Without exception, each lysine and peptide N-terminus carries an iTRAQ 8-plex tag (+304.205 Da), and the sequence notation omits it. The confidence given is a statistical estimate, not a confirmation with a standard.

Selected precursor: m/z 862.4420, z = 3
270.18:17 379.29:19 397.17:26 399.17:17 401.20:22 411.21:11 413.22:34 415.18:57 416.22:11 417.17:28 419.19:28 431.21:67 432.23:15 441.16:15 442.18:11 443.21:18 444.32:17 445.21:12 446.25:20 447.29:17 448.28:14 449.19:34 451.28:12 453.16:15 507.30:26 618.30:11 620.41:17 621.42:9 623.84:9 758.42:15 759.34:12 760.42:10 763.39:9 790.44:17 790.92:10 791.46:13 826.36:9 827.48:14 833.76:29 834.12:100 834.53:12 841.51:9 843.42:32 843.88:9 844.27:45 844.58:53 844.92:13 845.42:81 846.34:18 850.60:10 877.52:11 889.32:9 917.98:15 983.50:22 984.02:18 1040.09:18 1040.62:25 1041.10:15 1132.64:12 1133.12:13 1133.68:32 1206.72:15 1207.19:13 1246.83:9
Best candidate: VLVDMDGVLADFESGLLQGFR
How sure: 90%
Other candidates: none found
Elemental formula: C109[13C]7H185N28[15N]O35S | Matched intensity: 18% | Bonds covered: 7 of 20 | Neutral mass: 2584.304 Da
Ion assignments:
- y3, 379.29
- y4, 507.30
- y5, 620.41
- y8, 877.52
- b8, 1133.68
- b9, 1246.83
- b16^2, 983.50
- b17^2, 1040.09
- b19^2, 1132.64
- b5-18, 844.58
- y7 or b12^2, 790.44
- y5 isotope, 621.42

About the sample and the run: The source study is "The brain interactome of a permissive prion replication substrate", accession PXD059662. The sample derives from Mus musculus. Conditions of this sample: material: brain; treatment: in vivo formaldehyde crosslinking (transcardiac perfusion); extract: anti-PrP immunoprecipitation eluate (HuM-D18 Fab), tryptic peptides. Digest: trypsin. Mass spectrometer Orbitrap Fusion, fragmentation CID. Low-resolution MS/MS; allow 0.5 m/z on fragment masses.